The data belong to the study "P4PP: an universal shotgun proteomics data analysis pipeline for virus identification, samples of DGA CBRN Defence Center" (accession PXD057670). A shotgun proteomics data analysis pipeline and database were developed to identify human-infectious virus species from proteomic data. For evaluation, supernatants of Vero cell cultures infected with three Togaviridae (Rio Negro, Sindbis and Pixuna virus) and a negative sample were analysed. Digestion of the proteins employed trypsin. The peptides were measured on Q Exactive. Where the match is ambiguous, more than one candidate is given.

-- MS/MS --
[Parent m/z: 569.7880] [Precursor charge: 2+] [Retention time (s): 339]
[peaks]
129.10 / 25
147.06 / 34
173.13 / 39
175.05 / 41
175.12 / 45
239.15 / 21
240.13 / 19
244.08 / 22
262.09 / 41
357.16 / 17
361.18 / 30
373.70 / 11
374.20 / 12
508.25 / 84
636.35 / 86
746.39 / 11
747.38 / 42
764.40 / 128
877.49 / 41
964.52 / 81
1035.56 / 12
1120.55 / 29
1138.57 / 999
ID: CASIQKFGER
Conf.: tentative
Could also be: CASLQKFGER - tentative
The I/L forms fit the peaks equally well.
Precursor neutral mass: 1137.561 Da
What each peak is for the first candidate: a2 at 147.06 | b2 at 175.05 | y1 at 175.12 | b3-H2O at 244.08 | b3 at 262.09 | b4-H2O at 357.16 | y3 at 361.18 | y6-H2O^2 at 373.70 | y6-NH3^2 at 374.20 | y4 at 508.25 | y5 at 636.35 | y6-H2O at 746.39 | y6-NH3 at 747.38 | y6 at 764.40 | y7 at 877.49 | y8 at 964.52 | y9 at 1035.56 | precursor at 1138.57